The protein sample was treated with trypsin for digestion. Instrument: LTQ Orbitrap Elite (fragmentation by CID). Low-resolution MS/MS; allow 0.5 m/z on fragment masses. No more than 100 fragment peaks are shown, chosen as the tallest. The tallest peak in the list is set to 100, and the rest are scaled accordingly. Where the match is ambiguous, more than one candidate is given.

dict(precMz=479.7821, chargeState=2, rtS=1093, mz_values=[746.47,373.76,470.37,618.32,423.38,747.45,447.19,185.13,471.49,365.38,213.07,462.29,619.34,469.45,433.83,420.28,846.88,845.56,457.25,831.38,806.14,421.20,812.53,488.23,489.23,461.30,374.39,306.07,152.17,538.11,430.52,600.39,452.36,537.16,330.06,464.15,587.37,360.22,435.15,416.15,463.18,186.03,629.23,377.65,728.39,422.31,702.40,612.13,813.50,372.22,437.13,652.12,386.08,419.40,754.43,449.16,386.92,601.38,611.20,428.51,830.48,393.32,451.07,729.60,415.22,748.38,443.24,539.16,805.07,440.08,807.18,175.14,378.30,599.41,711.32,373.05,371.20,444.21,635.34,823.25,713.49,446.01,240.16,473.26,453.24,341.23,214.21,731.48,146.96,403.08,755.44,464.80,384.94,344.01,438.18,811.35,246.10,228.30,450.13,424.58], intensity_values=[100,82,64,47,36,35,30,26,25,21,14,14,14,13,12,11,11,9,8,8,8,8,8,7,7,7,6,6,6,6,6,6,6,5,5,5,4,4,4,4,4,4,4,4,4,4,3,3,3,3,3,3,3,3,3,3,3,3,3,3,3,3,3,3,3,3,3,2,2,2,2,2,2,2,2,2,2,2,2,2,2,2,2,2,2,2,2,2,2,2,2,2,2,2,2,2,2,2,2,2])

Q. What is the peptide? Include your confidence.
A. IVKEENVK, probability 99%

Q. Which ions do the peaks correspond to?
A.
y3	360.22
y5	618.32
y6	746.47
y6(2+)	373.76
y7	845.56
y7(2+)	423.38
b2	213.07
b4	470.37
b5	599.41
b6	713.49
b7	812.53
y5-H2O	600.39
b4-H2O	452.36
a2	185.13
b4 13C	471.49
y5 13C	619.34
y6 13C	747.45
b7 13C	813.50

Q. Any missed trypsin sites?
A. Missed sites: 1, after K3.

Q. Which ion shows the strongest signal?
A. The signal at m/z 746.47 is annotated y6: the last 6 residues (KEENVK), charge 1+.

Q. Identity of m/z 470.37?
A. Peak m/z 470.37 -> b4: the first 4 residues (IVKE), charge 1+.

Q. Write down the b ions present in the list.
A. b2, b4, b5, b6 and b7.